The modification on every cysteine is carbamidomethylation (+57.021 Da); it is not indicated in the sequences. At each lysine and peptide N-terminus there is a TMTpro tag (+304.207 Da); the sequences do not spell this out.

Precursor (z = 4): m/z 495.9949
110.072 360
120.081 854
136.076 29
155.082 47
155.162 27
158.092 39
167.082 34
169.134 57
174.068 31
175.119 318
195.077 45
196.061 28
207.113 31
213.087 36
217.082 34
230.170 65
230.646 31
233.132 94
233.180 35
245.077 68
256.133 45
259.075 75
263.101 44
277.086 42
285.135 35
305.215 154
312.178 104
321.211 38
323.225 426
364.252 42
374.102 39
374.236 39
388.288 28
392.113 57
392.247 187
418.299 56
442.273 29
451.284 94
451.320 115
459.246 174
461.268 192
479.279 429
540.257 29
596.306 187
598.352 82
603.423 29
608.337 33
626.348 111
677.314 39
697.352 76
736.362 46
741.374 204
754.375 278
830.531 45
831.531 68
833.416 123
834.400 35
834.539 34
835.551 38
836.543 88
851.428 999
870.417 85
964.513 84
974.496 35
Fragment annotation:
  175.12 y1
  312.18 y2
  459.25 y3
  596.31 y4
  697.35 y5
  754.38 y6
  851.43 y7
  964.51 y8
  392.25 b1
  479.28 b2
  626.35 b3
  741.37 b4
  870.42 b5
  158.09 y1-17
  736.36 y6-18
  833.42 y7-18
  834.40 y7-17
  461.27 b2-18
  608.34 b3-18
  364.25 a1
  451.28 a2
  598.35 a3
  155.08 internal PG
  217.08 internal DE-28
  245.08 internal DE
  259.08 internal EM[+15.9949]-18
  263.10 internal FD
  277.09 internal EM[+15.9949]
  285.14 internal HF
  374.10 internal DEM[+15.9949]-18
  392.11 internal DEM[+15.9949]
  540.26 internal PGTHF
  677.31 internal PGTHFH
  110.07 immonium H
  120.08 immonium F
  305.22 intact tag
Leading candidate: SSFDEM[+15.9949]LPGTHFHR
Confidence in the match: high
Alternatives: none found
PTMs: oxidation on M6; Formula: C81[13C]7H130N22[15N]2O26S; Monoisotopic mass: 1979.9484 Da; Error: +1.0 ppm; Matched intensity: 78%; Protein match: 2-oxoglutarate dehydrogenase complex component E1 (OGDH, A0A9F2NUW0); Neutral mass: 1979.950 Da; Stretches of unproven order: none

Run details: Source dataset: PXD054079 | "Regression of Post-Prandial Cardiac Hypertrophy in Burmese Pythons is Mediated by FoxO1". Organism: Python bivittatus. Peptides were generated by digestion with trypsin. What were the spectra measured on? Q Exactive HF-X. The software merged each recognised isotope cluster into one peak at charge 1.